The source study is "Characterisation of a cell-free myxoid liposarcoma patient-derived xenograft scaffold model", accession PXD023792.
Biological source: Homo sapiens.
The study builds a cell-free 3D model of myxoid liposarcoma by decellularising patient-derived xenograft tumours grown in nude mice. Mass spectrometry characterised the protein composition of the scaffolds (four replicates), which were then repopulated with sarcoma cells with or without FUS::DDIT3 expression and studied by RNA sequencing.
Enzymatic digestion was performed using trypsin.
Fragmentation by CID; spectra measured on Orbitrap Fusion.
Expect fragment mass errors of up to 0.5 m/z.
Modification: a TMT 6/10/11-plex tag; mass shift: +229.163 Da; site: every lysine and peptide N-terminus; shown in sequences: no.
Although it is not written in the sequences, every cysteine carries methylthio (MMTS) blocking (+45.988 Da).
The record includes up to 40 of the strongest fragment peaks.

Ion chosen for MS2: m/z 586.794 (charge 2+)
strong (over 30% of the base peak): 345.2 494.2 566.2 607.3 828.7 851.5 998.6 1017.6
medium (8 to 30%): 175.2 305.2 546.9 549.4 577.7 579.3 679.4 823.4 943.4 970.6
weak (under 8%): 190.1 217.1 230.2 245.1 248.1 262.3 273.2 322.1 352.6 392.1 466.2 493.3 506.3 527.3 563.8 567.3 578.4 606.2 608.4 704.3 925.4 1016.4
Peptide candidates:
1) DCIPFFR (firm)
PTMs: only the fixed ones; Elemental formula: C51[13C]4H82N11[15N]O12S2; Monoisotopic mass: 1171.5721 Da; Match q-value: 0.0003; Order not fixed by the main ion series: none
Labelled peaks:
175.2 y1
305.2 y2-NH3
322.1 y2
345.2 b1
466.2 a2
494.2 b2
549.4 y4-NH3
566.2 y4
567.3 y4 13C
577.7 p-H2O 2+
579.3 a3
607.3 b3
608.4 b3 13C
679.4 y5
704.3 b4
823.4 a5
828.7 y6
851.5 b5
970.6 a6
998.6 b6